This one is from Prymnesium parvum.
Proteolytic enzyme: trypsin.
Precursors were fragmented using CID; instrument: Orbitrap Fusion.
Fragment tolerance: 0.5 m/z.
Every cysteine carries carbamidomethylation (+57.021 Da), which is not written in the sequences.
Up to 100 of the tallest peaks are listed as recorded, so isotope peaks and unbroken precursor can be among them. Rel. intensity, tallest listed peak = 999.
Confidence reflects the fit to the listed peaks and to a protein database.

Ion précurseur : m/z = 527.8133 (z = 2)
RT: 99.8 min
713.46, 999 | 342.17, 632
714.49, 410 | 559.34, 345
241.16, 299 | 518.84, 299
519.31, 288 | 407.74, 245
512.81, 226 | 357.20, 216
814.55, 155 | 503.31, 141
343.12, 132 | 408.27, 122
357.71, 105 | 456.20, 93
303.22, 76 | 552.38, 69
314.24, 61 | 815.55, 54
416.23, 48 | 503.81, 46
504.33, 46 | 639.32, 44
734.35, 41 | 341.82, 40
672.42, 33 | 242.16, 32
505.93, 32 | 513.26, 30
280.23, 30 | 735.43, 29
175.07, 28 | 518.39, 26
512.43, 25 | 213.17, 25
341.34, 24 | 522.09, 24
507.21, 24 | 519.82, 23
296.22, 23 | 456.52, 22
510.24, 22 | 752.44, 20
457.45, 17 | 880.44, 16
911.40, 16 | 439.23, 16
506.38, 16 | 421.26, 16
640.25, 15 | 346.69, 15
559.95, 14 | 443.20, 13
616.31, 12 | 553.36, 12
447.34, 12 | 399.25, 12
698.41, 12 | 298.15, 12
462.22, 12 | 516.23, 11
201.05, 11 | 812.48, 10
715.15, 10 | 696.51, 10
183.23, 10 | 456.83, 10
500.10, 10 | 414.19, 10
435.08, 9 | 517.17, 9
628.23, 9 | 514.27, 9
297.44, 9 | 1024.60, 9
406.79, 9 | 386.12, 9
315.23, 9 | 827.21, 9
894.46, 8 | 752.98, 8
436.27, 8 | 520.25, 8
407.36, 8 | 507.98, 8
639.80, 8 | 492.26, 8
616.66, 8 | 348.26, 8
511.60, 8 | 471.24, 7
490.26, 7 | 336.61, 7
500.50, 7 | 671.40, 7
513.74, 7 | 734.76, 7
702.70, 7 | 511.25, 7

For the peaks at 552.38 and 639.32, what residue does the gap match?
Observed 86.94, residue mass 87.03, matched to serine (S).

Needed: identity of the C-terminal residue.
Arginine (R).

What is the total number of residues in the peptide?
Residues: 9.

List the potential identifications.
[Formyl]-LVTPISLQR (very likely, 90%)

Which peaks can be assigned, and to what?
713.46: y_6
342.17: b_3
714.49: y_6 iso1
241.16: b_2
518.84: parent-H2O(2+)
407.74: y_7(2+)
357.20: y_6(2+)
814.55: y_7
503.31: y_4
303.22: y_2
552.38: b_5
314.24: a_3
815.55: y_7 iso1
416.23: y_3
639.32: b_6
175.07: y_1
213.17: a_2
752.44: b_7
553.36: b_5 iso1

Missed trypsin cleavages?
No missed cleavages.

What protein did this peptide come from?
40S ribosomal protein S6 (AB1Y20_010605, A0AB34IP16), residues 182 to 190.